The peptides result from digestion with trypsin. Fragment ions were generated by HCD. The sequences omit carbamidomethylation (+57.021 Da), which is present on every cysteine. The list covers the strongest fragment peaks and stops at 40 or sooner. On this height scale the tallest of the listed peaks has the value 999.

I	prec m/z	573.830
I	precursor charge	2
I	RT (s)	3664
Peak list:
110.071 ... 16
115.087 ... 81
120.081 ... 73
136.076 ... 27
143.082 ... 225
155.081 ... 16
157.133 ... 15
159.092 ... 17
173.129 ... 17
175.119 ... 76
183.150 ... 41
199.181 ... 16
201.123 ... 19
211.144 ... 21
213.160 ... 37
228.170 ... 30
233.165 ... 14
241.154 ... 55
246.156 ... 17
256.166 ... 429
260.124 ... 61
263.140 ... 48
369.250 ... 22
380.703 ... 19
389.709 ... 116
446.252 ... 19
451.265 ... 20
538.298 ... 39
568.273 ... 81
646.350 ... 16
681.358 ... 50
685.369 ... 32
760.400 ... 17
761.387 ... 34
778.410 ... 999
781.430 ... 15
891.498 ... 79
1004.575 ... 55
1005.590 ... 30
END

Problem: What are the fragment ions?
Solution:
175.119 y1 +R
568.273 y4 +TYE
681.358 y5 +L
778.410 y6 +P
389.709 y6^2
891.498 y7 +L
446.252 y7^2
1004.575 y8 +L
143.082 b1 +[+43.0058]-V
256.166 b2 +L
369.250 b3 +L
760.400 y6-18
761.387 y6-17
380.703 y6-18^2
115.087 a1
228.170 a2
183.150 int. LP-28
211.144 int. LP
136.076 immonium Y

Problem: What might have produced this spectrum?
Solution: [+43.0058]-VLLPLTYER
Estimated confidence: 0.99

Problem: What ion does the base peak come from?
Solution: The peak at m/z 778.410 is y6: the last 6 residues (PLTYER), charge 1+.

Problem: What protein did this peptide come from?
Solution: Signaling lymphocytic activation molecule (SLAMF1, Q13291), residues 43 to 51.